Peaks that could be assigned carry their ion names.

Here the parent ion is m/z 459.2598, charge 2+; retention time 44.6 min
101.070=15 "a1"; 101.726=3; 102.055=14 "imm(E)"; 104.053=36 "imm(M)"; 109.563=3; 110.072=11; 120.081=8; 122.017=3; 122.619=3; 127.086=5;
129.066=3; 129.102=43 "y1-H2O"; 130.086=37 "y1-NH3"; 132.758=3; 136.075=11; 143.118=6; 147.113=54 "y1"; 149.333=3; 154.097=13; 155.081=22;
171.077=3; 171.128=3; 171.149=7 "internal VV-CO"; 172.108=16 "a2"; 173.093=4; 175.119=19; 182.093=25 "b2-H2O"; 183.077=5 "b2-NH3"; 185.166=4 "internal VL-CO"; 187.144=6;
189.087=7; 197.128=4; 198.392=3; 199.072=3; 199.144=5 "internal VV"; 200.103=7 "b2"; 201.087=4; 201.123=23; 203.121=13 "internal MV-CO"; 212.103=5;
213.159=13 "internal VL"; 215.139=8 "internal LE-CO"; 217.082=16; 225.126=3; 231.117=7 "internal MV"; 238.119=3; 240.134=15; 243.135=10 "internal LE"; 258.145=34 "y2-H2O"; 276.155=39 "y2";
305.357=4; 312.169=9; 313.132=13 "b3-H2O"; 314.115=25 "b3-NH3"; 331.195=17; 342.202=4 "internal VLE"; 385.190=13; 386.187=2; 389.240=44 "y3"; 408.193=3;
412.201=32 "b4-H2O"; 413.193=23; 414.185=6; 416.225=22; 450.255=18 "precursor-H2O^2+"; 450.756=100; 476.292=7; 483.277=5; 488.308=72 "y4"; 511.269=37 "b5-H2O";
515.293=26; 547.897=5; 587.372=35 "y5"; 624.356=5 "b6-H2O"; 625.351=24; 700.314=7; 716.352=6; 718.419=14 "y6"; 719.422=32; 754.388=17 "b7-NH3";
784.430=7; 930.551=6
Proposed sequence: QAMVVLEK (0.99)
Precursor error: -0.2 ppm
Intensity explained: 57%
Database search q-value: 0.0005
Protein: Male fertility factor kl3 (kl-3, A8Y5B7)
Protein's organism: Drosophila melanogaster
Measured neutral mass: 916.505 Da
Stretches of unproven order: Q1-A2

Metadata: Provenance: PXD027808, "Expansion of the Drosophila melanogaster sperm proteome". In terms of species, the sample is from Drosophila melanogaster. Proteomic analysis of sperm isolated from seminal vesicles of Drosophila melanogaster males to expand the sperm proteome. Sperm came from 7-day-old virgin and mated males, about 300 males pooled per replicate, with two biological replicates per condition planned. Protease: trypsin. Instrument = Q Exactive.